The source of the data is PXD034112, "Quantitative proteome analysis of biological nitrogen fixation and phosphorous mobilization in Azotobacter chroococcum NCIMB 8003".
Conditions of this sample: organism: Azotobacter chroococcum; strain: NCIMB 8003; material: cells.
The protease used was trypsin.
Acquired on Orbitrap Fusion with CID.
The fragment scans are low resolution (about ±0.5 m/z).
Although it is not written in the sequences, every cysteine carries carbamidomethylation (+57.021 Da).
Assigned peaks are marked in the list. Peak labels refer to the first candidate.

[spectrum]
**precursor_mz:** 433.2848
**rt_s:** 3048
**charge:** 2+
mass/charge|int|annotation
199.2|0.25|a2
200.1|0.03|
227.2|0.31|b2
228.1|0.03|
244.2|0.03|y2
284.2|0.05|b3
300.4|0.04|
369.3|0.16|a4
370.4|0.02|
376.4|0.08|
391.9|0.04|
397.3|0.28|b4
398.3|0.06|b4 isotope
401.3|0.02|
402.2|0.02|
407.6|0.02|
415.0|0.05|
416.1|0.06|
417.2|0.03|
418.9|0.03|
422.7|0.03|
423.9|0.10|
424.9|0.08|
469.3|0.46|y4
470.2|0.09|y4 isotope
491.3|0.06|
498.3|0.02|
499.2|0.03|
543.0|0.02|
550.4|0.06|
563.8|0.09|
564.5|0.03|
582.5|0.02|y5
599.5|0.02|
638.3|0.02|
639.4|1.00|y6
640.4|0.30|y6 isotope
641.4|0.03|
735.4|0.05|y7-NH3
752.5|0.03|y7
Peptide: LLGLPQPK
Assignment confidence: 0.99
Mods: none
Chemical formula: C41H72N10O10
Backbone bonds with an ion: 5 of 7
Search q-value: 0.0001